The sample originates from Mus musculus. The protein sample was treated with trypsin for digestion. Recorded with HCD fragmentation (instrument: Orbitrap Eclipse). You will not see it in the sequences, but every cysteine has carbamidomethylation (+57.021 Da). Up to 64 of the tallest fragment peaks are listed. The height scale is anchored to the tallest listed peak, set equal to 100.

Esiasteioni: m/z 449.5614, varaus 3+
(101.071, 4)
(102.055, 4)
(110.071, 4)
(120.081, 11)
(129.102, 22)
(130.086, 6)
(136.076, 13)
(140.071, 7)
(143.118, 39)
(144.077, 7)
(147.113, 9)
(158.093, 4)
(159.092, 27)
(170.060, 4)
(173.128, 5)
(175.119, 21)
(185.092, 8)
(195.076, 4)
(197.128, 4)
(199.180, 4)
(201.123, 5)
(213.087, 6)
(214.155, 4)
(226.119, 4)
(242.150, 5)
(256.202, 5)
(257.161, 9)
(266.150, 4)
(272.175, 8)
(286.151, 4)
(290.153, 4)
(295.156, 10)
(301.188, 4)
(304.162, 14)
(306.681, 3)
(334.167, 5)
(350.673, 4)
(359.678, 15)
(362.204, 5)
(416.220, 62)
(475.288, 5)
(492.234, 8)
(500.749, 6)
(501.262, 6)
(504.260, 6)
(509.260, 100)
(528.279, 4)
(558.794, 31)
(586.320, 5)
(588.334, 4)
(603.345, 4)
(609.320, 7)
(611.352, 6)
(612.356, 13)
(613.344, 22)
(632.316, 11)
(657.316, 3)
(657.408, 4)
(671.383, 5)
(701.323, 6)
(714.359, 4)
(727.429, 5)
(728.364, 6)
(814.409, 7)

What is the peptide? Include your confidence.
#1 ETVWLEREER [high]

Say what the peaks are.
102.055	a1
158.093	y1-NH3
159.092	imm W
173.128	int(TV-CO)
175.119	y1
201.123	int(TV)
213.087	b2-H2O
286.151	y2-H2O
295.156	y4++
304.162	y2
350.673	y5-H2O++
359.678	y5++
416.220	y6++
500.749	y7-NH3++
509.260	y7++
528.279	int(VWLE)
558.794	y8++
609.320	y9++
701.323	y5-NH3
814.409	y6-NH3
Another precursor seems to contribute: RSPYAGLQLGASK, 3+, precursor 449.92. Ions: y1 147.113, y4 362.204, y5 475.288, b4 504.260, y6 603.345, b6 632.316